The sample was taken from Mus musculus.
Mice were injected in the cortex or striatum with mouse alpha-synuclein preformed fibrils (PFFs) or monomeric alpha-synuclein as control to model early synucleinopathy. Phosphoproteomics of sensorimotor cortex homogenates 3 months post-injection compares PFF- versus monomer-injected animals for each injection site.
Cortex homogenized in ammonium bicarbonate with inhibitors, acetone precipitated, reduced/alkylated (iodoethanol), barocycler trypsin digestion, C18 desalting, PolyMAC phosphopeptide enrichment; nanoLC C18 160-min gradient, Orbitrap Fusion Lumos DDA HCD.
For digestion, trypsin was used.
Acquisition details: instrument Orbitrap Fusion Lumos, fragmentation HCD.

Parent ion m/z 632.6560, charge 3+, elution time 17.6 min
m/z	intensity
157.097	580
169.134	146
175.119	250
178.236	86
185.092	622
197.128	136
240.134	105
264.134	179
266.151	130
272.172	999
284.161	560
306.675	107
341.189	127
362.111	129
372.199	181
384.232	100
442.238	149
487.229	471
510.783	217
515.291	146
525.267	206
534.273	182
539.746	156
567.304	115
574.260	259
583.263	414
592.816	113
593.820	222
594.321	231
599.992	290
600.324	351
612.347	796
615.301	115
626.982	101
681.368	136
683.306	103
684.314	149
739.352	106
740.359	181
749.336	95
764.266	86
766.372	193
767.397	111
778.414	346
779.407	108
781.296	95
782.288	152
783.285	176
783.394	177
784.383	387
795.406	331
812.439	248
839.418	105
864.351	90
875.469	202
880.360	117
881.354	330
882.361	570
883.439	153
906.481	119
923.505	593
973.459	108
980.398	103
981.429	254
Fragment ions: y1 +R 175.119; y5 515.291; y6 +P 612.347; y6++ 306.675; y9 +PPS(+79.97) 973.459; y9++ 487.229; y11++ +QK 615.301; b3 +RTN 372.199; b7 795.406; b8 +K 923.505; b9++ +P 510.783; y7-H3PO4 681.368; y7-H3PO4++ 341.189; y8-H3PO4 778.414; y9-H3PO4 875.469; b8-NH3 906.481; b11-H3PO4++ 593.820; b16-H3PO4++ 812.439; prec-H3PO4+++ 599.992; prec-NH3+++ 626.982; internal PVS-H2O 266.151; internal PVS 284.161; internal PPS(+79.97) 362.111; b11-H3PO4++ 13C 594.321; prec-H3PO4+++ 13C 600.324
Matches:
#1 RTNPPTQKPPS(+79.97)PPVSGR - 99%
Modified residues: phosphorylation on S11 | Chemical formula: C78H131N26O27P | Backbone bonds with an ion: 8 of 16 | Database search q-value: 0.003 | Observed mass: 1894.946 Da | Cleavage: one end was not made by the enzyme | Order taken from the database: R1-N3, P4-T6, P10-S11, P13-G16